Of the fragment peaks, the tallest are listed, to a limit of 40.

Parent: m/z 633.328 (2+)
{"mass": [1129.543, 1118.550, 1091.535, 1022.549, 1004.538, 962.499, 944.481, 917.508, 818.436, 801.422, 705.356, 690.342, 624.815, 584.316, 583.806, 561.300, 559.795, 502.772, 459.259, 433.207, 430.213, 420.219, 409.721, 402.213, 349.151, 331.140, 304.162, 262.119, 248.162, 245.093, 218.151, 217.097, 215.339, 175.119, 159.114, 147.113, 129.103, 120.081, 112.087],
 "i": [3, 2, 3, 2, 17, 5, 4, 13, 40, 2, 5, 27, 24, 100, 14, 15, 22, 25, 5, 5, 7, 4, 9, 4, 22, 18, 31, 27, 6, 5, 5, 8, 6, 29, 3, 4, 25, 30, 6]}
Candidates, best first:
- FNSVKEKEER: 0.99
Modified residues: none | Explained intensity: 68% | Bond coverage: 9 of 9 | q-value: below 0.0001 | From protein: Structural maintenance of chromosomes protein 3 (Smc3, Q9CW03) | Location: 351-360 | Organism: Mus musculus | Observed mass: 1264.641 Da | Order taken from the database: none
Ion assignments: Imm-R-NH3 112.087; Imm-F 120.081; y_1 175.119; b_2-NH3 245.093; b_2 262.119; y_2 304.162; b_3-H2O 331.140; b_3 349.151; y_6^2 409.721; b_4-H2O 430.213; y_3 433.207; y_7^2 459.259; y_8^2 502.772; y_9^2 559.795; y_4 561.300; prec-NH3^2 624.815; y_5 690.342; b_6 705.356; y_6 818.436; y_7 917.508; b_8-H2O 944.481; b_8 962.499; y_8 1004.538; b_9 1091.535

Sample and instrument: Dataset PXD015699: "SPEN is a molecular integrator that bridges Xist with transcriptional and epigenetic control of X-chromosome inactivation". Taxonomy: Mus musculus. Protein digestion was performed with trypsin. The spectra come from Q Exactive HF-X, and fragmentation was by HCD.